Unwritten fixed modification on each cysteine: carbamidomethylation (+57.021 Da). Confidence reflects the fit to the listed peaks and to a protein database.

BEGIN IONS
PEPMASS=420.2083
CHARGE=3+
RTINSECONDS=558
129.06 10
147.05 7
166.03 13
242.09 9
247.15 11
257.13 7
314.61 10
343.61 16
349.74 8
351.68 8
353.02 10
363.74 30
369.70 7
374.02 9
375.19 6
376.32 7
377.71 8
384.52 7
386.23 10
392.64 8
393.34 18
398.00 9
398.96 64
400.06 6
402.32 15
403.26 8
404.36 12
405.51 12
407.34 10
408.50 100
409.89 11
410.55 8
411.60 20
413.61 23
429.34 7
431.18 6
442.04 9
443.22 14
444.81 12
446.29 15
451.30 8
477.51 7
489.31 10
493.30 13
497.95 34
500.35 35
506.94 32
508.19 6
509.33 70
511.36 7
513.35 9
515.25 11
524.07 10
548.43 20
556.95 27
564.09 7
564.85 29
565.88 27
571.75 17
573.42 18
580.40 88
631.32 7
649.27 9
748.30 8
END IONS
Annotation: 147.05 y1 +K, 446.29 y4 +SLV, 631.32 y6 +GQ, 374.02 y7^2 +D, 506.94 y9^2 +EH, 580.40 y10^2 +M[+15.9949], 247.15 b2 +VM[+15.9949], 376.32 b3 +E, 513.35 b4 +H, 257.13 b4^2, 314.61 b5^2 +D, 407.34 b7^2 +GQ, 556.95 b10^2 +SLV, 129.06 y1-18, 429.34 y4-17
Possible peptides: {"VM[+15.9949]EHDGQSLVK": "99%"}
Chemical formula: C52H87N15O19S; Calculated monoisotopic mass: 1257.6023 Da; Mass error: +0.6 ppm; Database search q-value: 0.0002; Source protein: Protein ITPRID2 (ITPRID2, P28290); Residues: 787-797; Neutral mass: 1257.603 Da

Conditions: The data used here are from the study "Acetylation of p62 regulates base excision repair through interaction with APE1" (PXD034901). The sample analysed here came from Homo sapiens. Cells expressing Flag-p62-K264Q lysed in NP40 buffer; Flag-M2 bead affinity purification; interacting proteins identified by LC-MS/MS on an LTQ Orbitrap Elite. Sample conditions: material: cells; genotype: Flag-p62 K264Q (acetylation-mimic) expression; treatment: pull-down bait Flag-p62-K264Q; extract: Flag-M2 affinity purification. The proteins were cleaved with trypsin. The instrument was LTQ Orbitrap Elite, and the fragmentation method was CID. Fragment tolerance: 0.5 m/z.